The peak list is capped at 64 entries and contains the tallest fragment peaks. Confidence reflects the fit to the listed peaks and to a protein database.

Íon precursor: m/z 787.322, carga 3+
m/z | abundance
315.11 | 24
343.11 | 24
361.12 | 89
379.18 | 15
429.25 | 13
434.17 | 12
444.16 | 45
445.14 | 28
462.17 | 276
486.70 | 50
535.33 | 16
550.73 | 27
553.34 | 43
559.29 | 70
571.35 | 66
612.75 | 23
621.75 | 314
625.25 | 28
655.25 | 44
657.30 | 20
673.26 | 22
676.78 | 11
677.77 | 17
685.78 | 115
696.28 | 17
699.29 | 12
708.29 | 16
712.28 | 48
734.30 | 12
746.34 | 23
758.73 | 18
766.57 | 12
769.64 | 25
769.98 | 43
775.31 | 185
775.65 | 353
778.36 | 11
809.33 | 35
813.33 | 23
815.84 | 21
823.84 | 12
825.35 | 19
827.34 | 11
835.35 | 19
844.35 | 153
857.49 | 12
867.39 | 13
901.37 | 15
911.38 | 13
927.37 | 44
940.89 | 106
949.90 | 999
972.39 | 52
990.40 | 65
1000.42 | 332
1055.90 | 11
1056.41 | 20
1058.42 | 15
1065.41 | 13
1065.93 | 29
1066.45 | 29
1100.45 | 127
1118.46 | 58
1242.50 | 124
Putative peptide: (fo)-NSMTPNPGYQPSMNTSDMM(ox)GR, 75%; else (fo)-NSMTPNPGYQPSMNTSDM(ox)MGR, 5%; else NS(fo)MTPNPGYQPSMNTSDMM(ox)GR, 5%
The site of the modification is ambiguous.
Protein: AT-rich interactive domain-containing protein 1A (Arid1a, A2BH40)
Protein's organism: Mus musculus
Precursor neutral mass: 2358.944 Da
Assignments for the first candidate: 343.11 b(3)-H2O | 361.12 b(3) | 379.18 y(3) | 434.17 a(4) | 444.16 b(4)-H2O | 445.14 b(4)-NH3 | 462.17 b(4) | 612.75 y(11)-H2O++ | 621.75 y(11)++ | 625.25 y(5) | 655.25 b(6)-H2O | 657.30 internal PNPGYQ | 673.26 b(6) | 676.78 y(12)-H2O++ | 685.78 y(12)++ | 712.28 y(6) | 809.33 b(8)-H2O | 813.33 y(7) | 827.34 b(8) | 835.35 y(15)-H2O++ | 844.35 y(15)++ | 901.37 y(16)++ | 927.37 y(8) | 940.89 y(17)-H2O++ | 949.90 y(17)++ | 972.39 b(9)-H2O | 990.40 b(9) | 1000.42 y(18)++ | 1058.42 y(9) | 1100.45 b(10)-H2O | 1118.46 b(10) | 1242.50 y(11)

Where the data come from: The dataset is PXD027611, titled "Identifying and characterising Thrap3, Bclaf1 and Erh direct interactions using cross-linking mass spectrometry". Species of origin: Mus musculus. Recorded for this sample: strain: mouse embryonic stem cells; material: nuclear extract; treatment: DSSO cross-linking; extract: anti-ARID1A immunoprecipitation, high-pH reversed-phase fractionated. The proteins underwent trypsin digestion. The measurements used Orbitrap Fusion Lumos as the mass spectrometer and CID for fragmentation.